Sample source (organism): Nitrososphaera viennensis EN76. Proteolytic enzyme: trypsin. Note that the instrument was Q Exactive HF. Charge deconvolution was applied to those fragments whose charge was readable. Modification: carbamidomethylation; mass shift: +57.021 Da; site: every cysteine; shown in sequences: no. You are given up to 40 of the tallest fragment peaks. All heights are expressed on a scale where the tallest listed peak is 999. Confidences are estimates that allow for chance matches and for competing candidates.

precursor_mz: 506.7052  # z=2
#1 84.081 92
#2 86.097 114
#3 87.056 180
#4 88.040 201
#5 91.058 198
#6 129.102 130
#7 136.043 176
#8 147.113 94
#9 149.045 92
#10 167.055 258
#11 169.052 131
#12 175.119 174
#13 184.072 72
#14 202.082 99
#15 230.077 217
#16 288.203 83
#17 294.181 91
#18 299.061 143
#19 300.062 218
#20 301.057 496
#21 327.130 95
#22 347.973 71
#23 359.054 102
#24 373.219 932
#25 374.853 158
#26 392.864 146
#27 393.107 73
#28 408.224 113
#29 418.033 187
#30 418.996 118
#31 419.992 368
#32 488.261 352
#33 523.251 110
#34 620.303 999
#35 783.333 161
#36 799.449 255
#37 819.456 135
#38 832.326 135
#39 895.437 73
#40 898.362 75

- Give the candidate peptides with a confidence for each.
  NDM(+31.99)PDNFK [fairly confident]

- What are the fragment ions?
  84.081 immonium K-NH3
87.056 a1
88.040 immonium D
129.102 y1-H2O
147.113 y1
202.082 a2
230.077 b2
294.181 y2
327.130 int PDN
393.107 b3
408.224 y3
523.251 y4
620.303 y5
783.333 y6
898.362 y7